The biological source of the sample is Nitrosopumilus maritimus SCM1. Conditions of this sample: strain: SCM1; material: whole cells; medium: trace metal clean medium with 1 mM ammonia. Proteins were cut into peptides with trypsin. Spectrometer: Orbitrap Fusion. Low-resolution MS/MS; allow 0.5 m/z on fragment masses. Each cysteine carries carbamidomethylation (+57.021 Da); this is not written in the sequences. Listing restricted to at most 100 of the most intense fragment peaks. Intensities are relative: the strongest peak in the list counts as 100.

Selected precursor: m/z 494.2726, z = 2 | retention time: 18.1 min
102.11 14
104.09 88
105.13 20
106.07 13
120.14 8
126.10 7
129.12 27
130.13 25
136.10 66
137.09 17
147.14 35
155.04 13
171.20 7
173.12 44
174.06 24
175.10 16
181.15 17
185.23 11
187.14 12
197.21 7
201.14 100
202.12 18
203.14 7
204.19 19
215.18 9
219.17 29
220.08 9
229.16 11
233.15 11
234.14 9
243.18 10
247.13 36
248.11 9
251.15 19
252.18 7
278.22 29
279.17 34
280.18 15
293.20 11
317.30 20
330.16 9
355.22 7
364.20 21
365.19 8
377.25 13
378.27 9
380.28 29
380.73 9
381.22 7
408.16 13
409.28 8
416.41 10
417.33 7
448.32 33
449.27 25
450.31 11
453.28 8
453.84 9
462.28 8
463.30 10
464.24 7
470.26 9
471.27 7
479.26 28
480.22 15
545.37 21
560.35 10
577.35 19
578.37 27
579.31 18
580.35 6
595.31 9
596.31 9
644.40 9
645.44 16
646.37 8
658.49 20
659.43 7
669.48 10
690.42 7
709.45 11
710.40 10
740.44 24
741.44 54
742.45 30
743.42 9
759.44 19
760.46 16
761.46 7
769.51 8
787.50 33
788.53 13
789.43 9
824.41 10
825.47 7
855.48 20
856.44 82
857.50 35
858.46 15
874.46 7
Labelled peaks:
y1-18	129.12
y1	147.14
a2	173.12
b2	201.14
y2	204.19
y3	317.30
b3	330.16
y4	416.41
y5	545.37
y6	658.49
y6 isotope	659.43
y7	787.50
y7 isotope	788.53
Match: AEEIEVLGK, probability 0.99
Calculated mass: 986.5284 Da
Mass error: +2.2 ppm
Explained intensity: 20%
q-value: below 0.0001
Protein match: Aspartate--tRNA ligase (aspS, A9A4I4)
Residues: 89-97
Taxon: Nitrosopumilus maritimus
Precursor neutral mass: 986.531 Da
Residues the ladder does not order: A1-E2